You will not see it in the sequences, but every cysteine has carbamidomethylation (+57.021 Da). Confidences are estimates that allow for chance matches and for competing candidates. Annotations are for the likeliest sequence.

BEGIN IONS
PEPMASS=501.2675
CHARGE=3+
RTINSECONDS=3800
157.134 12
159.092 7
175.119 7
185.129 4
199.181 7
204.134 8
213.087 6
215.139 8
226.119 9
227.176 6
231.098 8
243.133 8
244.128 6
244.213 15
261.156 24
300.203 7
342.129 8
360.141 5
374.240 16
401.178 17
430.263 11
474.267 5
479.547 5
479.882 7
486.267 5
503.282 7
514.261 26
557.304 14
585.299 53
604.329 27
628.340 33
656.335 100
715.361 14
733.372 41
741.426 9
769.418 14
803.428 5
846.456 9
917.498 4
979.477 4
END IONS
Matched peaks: 261.16 [y2], 374.24 [y3], 503.28 [y4], 604.33 [y5], 733.37 [y6], 846.46 [y7], 917.50 [y8], 401.18 [b3], 514.26 [b4], 585.30 [b5], 656.34 [b6], 769.42 [b7], 244.13 [y2-NH3], 715.36 [y6-H2O], 486.27 [a4], 557.30 [a5], 628.34 [a6], 741.43 [a7], 157.13 [int LA-CO], 185.13 [int LA], 213.09 [int ET-H2O], 215.14 [int EL-CO], 231.10 [int ET], 243.13 [int EL], 342.13 [int ETE-H2O], 360.14 [int ETE]
Possible identities: {"RDELAAIETELNK": "99%"}
Modified residues: none; Formula: C63H108N18O24; Cleavages seen: 9 of 12; Species: Entamoeba histolytica; Measured neutral mass: 1500.781 Da; Order not fixed by the main ion series: R1-E3, N12-K13

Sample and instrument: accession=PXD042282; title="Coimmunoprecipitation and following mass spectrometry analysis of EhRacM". The sample was obtained from Entamoeba histolytica HM-1:IMSS. The protein sample was treated with trypsin for digestion. MS used: Orbitrap Fusion Lumos.